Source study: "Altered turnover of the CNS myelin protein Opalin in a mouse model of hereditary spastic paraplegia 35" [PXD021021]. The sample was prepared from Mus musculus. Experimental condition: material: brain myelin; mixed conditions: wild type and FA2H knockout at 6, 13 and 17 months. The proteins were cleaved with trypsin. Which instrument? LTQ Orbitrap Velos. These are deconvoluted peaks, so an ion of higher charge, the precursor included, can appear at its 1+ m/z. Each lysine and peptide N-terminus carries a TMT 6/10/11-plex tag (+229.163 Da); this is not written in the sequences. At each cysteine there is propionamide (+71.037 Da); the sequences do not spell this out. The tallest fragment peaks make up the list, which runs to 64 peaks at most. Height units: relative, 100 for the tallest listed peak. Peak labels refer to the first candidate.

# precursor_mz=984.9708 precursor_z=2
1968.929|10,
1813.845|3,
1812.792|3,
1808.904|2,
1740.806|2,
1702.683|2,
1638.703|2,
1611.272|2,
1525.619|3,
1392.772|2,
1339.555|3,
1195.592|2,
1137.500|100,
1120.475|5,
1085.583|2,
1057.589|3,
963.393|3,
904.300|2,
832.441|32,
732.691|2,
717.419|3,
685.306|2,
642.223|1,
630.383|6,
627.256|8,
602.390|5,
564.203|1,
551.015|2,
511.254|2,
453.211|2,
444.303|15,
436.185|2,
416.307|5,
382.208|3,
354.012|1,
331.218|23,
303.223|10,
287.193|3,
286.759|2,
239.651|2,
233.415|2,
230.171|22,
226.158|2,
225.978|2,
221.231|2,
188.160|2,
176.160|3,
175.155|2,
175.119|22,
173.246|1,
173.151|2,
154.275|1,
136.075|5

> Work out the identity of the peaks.
* 136.075 = imm(Y)
* 175.119 = y(1)
* 230.171 = tag ion
* 303.223 = a(1)
* 331.218 = b(1)
* 382.208 = int. PGVQ
* 416.307 = a(2)
* 436.185 = y(3)-NH3
* 444.303 = b(2)
* 453.211 = y(3)
* 511.254 = int. PGVQE
* 602.390 = a(3)
* 627.256 = y(4)
* 630.383 = b(3)
* 717.419 = b(4)
* 832.441 = b(5)
* 1057.589 = a(8)
* 1085.583 = b(8)
* 1120.475 = y(9)-NH3
* 1137.500 = y(9)
* 1339.555 = y(11)
* 1968.929 = prec

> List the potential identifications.
TLWSDPGVQECYDR, probability 99%

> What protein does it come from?
Guanine nucleotide-binding protein subunit alpha-11 (Gna11, P21278), residues 134 to 147.

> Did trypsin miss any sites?
Missed sites: 0.

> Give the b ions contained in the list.
b1, b2, b3, b4, b5 and b8.

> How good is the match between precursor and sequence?
The calculated m/z is 984.9698, so the error is +1.0 ppm.